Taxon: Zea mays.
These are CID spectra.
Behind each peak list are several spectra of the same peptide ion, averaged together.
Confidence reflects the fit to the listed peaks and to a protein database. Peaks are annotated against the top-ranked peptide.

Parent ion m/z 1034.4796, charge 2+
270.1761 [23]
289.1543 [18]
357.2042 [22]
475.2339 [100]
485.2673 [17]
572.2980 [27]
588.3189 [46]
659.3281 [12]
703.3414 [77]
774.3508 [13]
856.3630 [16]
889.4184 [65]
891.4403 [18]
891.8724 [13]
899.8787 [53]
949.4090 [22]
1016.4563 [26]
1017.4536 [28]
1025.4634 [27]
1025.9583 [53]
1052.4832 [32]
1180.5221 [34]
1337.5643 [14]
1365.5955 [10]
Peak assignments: {"289.1543": "y2", "475.2339": "y3", "588.3189": "y4", "703.3414": "y5", "889.4184": "y6", "1052.4832": "y7", "1180.5221": "y8", "856.3630": "y13++", "899.8787": "y14++", "949.4090": "y15++", "270.1761": "b3", "357.2042": "b4", "485.2673": "b5", "572.2980": "b6", "659.3281": "b7", "774.3508": "b8", "1016.4563": "b10", "1365.5955": "b12", "1025.4634": "p-H2O++", "1025.9583": "p-NH3++", "1017.4536": "b10 isotope"}
Rank 1: GIVSQSSDNQYWDIWNR
Confidence: 0.99
PTMs: none
Molecular formula: C91H130N26O30
Calculated mass: 2066.9446 Da
Share of listed intensity explained: 94%
Order taken from the database: G1-I2, N16-R17